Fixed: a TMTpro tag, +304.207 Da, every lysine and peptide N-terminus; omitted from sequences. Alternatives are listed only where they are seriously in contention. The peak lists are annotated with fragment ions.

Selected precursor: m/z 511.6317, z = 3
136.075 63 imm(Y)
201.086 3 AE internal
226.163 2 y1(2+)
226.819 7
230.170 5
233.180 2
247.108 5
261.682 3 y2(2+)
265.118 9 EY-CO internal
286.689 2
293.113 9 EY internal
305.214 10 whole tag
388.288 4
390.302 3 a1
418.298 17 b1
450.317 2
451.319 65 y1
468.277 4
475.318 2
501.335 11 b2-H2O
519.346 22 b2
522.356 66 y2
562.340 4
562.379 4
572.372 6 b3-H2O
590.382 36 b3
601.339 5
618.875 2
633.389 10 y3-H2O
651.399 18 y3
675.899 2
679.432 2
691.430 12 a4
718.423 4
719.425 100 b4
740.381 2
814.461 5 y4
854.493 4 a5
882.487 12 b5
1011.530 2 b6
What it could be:
* LTAEYEAK (0.99)
PTMs: only the fixed ones
Monoisotopic mass: 1531.8743 Da
Error: -0.7 ppm
Intensity explained: 89%
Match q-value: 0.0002
Species: Bdellovibrio bacteriovorus
Precursor neutral mass: 1531.873 Da
Order taken from the database: none

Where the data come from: Species: Bdellovibrio bacteriovorus HD100. Sample conditions: strain: HD100 and K-12 MG1655; material: cell pellet; genotype: wild type; medium: Ca/HEPES buffer. Cleavage enzyme: trypsin. The data come from Orbitrap Fusion Lumos.